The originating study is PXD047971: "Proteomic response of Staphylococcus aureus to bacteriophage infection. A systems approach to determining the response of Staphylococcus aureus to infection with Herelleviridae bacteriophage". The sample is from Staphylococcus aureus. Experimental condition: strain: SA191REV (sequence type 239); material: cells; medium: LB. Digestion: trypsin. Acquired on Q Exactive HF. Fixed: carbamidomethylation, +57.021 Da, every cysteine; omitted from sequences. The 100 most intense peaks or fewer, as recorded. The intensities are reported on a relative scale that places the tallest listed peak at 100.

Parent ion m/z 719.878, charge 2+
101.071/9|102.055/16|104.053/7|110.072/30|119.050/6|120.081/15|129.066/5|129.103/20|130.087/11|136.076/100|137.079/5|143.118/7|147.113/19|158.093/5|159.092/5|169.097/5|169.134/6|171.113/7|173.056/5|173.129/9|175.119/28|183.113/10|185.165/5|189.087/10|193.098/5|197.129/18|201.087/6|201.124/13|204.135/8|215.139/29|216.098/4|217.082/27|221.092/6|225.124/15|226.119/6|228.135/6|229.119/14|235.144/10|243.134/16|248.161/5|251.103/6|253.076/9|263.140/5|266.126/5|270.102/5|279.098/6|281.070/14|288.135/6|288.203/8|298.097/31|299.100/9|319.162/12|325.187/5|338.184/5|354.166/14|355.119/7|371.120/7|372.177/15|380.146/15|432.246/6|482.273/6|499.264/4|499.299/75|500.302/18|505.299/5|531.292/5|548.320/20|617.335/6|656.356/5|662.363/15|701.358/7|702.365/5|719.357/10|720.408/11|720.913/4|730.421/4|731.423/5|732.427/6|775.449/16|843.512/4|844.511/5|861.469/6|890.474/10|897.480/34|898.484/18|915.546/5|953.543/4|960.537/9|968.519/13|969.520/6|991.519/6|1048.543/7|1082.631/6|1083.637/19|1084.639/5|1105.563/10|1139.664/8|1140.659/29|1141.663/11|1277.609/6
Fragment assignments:
- y1 +K, 147.113
- y2 +T, 248.161
- y5 +GTV, 505.299
- y7 +VQ, 732.427
- y8 +E, 861.469
- y9 +V, 960.537
- b2 +SE, 217.082
- b3 +Y, 380.146
- y1-H2O, 129.103
- y1-NH3, 130.087
- a2, 189.087
- immonium Q, 101.071
- immonium E, 102.055
- immonium Y, 136.076
- immonium Y M+1, 137.079
Candidate: SEYVVEVQGTVTK - near certain
PTMs: none | Molecular formula: C63H103N15O23 | Share of listed intensity explained: 22% | Backbone bonds with an ion: 8 of 12 | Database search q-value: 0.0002 | From protein: Aspartate--tRNA ligase (aspS, P67014) | Taxon: Staphylococcus aureus | Observed mass: 1437.741 Da | Order not shown by the fragments: S1-E2, V7-Q8, G9-V11